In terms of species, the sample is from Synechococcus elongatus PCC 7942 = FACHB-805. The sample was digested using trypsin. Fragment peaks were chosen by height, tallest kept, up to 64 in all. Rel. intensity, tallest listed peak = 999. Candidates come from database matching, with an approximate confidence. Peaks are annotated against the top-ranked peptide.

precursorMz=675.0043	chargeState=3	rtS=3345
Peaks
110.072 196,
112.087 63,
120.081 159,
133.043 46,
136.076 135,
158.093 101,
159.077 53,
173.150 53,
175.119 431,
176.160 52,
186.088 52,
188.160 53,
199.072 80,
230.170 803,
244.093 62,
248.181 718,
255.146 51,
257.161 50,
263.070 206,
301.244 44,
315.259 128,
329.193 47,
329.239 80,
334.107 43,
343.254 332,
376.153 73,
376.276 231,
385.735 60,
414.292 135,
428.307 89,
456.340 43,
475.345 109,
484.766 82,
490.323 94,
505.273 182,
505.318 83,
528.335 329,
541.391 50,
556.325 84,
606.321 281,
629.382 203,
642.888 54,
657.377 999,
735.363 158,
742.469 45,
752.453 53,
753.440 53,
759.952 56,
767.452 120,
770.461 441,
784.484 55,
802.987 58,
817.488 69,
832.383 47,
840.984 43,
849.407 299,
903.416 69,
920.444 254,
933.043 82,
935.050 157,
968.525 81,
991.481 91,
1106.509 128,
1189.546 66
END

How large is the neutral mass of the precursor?
2021.991 Da, found by subtracting 1.00728 from the m/z and multiplying the difference by 3.

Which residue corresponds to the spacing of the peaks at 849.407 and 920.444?
Difference 71.037, in line with alanine (A) (residue mass 71.037).

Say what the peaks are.
657.377 (b(4)), 230.170 (intact tag), 770.461 (b(5)), 175.119 (y(1)), 343.254 (b(1)), 528.335 (b(3)), 849.407 (y(8)), 606.321 (y(6)), 920.444 (y(9)), 263.070 (int M(ox)D), 629.382 (a(4)), 505.273 (y(5)), 735.363 (y(7)), 414.292 (b(2)), 1106.509 (y(11)), 315.259 (a(1)), 158.093 (y(1)-NH3), 991.481 (y(10)), 968.525 (b(7)-CH4SO), 376.153 (int LM(ox)D), 903.416 (y(9)-NH3), 1189.546 (y(12)-CH4SO), 112.087 (imm. R-NH3), 244.093 (int NE), 752.453 (b(5)-H2O), 159.077 (int TG), 753.440 (b(5)-NH3), 186.088 (int AN), 257.161 (y(2)-NH3), 832.383 (y(8)-NH3), 742.469 (a(5)), 334.107 (int M(ox)DA)

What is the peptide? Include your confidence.
(tmt)-LANELM(ox)DAANETGSSVR, high, 99%

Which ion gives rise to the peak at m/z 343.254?
The ion at m/z 343.254 is b(1), corresponding to the first residue (L), charge 1+.

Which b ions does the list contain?
b1, b2, b3, b4 and b5.